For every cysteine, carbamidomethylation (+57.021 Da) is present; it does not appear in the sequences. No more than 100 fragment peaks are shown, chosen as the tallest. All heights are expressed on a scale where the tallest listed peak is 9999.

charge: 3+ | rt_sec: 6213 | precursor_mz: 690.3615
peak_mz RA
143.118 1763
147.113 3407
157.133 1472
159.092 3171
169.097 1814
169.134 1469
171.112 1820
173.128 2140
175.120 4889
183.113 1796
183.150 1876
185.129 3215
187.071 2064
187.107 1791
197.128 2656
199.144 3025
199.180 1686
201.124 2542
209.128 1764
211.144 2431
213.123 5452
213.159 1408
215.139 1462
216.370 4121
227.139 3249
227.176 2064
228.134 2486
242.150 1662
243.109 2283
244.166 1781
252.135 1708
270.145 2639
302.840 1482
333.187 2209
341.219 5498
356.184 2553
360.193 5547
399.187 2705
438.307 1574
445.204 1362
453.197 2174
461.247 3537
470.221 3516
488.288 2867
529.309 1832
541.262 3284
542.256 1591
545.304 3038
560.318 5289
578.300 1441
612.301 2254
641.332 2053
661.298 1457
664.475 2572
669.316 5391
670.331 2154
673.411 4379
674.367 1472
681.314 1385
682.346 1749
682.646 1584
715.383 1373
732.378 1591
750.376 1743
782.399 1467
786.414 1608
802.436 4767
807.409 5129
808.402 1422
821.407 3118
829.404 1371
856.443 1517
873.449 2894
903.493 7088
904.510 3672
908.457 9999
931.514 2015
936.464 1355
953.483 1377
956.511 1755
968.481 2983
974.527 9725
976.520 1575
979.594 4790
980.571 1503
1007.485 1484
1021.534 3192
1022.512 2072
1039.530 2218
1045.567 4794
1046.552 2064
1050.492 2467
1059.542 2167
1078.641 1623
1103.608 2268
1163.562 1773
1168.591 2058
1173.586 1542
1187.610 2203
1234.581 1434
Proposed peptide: (+42.01)-LNEAAAGLNQAATELVQASR - 85% or something unlisted - 15%
Modifications: acetylation on the N-terminus
Calculated monoisotopic mass: 2068.0549 Da
Precursor mass error: +3.8 ppm
Share of listed intensity explained: 32%
Bonds covered: 16 of 19
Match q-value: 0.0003
Source protein: Talin-1 (Tln1, P26039)
Residues: 1242-1261
Species: Mus musculus
Order not shown by the fragments: L1-N2, N9-Q10, A18-S19
Fragment assignments: {"974.53": "y9", "903.49": "y8", "341.22": "LVQ internal", "669.32": "b7", "560.32": "y5", "175.12": "y1", "1045.57": "y10", "802.44": "y7", "673.41": "y6", "461.25": "y4", "470.22": "b4", "541.26": "b5", "399.19": "b3", "270.15": "b2", "612.30": "b6", "333.19": "y3", "453.20": "b4-NH3", "956.51": "y9-H2O", "252.14": "b2-H2O", "242.15": "a2", "1007.49": "b10-NH3", "782.40": "b8", "578.30": "y11-H2O++"}

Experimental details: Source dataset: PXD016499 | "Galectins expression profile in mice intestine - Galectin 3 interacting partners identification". This sample is of Mus musculus origin. Sample details: strain: C57BL/6; material: jejunum enterocytes. The protease used was trypsin. MS/MS fragmentation: HCD.